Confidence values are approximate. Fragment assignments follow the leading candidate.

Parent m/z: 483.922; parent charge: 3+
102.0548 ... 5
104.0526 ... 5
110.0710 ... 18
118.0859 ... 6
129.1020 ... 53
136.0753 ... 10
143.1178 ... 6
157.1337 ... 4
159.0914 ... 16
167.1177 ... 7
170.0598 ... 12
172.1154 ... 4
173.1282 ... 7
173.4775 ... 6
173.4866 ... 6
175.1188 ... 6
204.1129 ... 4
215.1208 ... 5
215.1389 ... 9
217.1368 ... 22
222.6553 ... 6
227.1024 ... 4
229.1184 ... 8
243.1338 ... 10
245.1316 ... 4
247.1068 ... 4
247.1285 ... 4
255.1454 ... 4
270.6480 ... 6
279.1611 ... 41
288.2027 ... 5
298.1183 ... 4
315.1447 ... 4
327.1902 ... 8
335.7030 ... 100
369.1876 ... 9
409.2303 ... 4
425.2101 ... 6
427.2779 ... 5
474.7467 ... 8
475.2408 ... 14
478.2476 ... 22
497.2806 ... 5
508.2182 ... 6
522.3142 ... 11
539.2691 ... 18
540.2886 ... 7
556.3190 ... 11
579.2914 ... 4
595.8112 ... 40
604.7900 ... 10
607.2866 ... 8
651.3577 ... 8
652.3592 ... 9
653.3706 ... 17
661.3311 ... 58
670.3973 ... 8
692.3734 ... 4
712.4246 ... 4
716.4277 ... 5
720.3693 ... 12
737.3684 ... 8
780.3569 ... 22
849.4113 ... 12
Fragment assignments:
288.20	y2
222.66	y3^2
670.40	y5
335.70	y5^2
474.75	y7^2
539.27	y8^2
595.81	y9^2
661.33	y10^2
780.36	b6
427.28	y3-NH3
556.32	y4-NH3
653.37	y5-NH3
327.19	y5-NH3^2
478.25	prec-NH3^3
215.14	IE-CO internal
217.14	MI-CO internal
227.10	PE internal
243.13	IE internal
245.13	MI internal
102.05	imm E
104.05	imm M
136.08	imm Y
First choice: KMIEYDPERRL (99%)
Chemical formula: C63H104N18O19S
Calculated monoisotopic mass: 1448.7446 Da
Share of listed intensity explained: 51%
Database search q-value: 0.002
Protein: H/ACA ribonucleoprotein complex subunit DKC1 (DKC1, O60832)
Measured neutral mass: 1448.744 Da

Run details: Biological source: Homo sapiens. Experimental condition: run type: fraction series; strain: SK-N-MC expressing HLA-A*02:01; material: cells; health: Ewing sarcoma; treatment: interferon gamma; dose: 100 IU/mL; time: 24 h; extract: HLA class I peptides (bb7.2 immunoprecipitation); fraction: 8. The spectra come from peptides that were not subjected to protease digestion. Data were collected with HCD fragmentation on Orbitrap Fusion.